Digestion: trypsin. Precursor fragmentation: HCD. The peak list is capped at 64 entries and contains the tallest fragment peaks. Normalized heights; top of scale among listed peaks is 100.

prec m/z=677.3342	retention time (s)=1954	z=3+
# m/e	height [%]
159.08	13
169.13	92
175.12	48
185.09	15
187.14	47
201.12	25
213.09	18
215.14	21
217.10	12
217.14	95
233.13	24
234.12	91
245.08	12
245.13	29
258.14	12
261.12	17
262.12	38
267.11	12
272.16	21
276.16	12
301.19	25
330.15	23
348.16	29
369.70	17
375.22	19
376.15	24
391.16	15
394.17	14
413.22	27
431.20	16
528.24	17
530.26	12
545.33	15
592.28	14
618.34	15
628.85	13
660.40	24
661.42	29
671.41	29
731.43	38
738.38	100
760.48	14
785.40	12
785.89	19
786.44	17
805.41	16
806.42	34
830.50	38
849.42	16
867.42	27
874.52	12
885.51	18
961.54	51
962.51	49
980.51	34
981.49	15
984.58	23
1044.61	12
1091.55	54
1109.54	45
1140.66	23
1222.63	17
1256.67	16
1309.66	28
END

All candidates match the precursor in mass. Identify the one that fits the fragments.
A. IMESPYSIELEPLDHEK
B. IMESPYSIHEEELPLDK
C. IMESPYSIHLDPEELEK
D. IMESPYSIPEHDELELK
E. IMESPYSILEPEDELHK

A fits best.

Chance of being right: 0.99
Annotation:
- 738.38: y6
- 217.14: a2
- 1091.55: y9-H2O
- 962.51: y8-H2O
- 1109.54: y9
- 980.51: y8
- 245.13: b2
- 1309.66: y11
- 867.42: y7
- 413.22: y3
- 369.70: y6^2+
- 528.24: y4
- 1222.63: y10
- 849.42: y7-H2O
- 592.28: PLDHE internal
- 276.16: y2
- 258.14: y2-H2O
- 785.40: y13^2+
Likely also present: TIGVVVDPIQSVK/2 at m/z 677.90, with b2 215.14, b3 272.16, y6 671.41, y7 786.44, y8 885.51, y9 984.58, y11 1140.66